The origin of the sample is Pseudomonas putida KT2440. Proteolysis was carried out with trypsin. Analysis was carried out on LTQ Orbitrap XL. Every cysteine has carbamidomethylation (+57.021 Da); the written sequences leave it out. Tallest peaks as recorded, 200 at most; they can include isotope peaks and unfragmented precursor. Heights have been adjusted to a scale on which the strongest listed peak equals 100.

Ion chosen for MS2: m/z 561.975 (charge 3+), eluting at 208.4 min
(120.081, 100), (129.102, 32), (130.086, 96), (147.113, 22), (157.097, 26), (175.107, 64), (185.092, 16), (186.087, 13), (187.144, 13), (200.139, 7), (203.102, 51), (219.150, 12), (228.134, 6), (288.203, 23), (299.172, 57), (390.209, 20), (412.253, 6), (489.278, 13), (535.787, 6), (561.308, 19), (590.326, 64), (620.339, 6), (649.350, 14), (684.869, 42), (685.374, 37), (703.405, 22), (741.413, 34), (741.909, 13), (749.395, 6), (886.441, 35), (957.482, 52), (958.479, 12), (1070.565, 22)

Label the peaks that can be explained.
* 129.10 = y1-H2O
* 130.09 = y1-NH3
* 147.11 = y1
* 157.10 = internal GV
* 175.11 = a2
* 185.09 = b2-H2O
* 186.09 = internal AN
* 200.14 = internal NI-CO
* 203.10 = b2
* 228.13 = internal NI
* 299.17 = internal LAN
* 412.25 = internal LANI
* 535.79 = y10++
* 620.34 = y6
* 649.35 = y12++
* 684.87 = y13++
* 685.37 = y13++ 13C
* 741.41 = y14++
* 741.91 = y14++ 13C
* 886.44 = y8
* 957.48 = y9
* 958.48 = y9 13C
* 1070.57 = y10

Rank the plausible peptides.
TTLANIIAHEMGVSVK (very strong, 99%)

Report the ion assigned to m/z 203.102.
m/z 203.102 corresponds to b2, i.e. the first 2 residues (TT), charge 1+.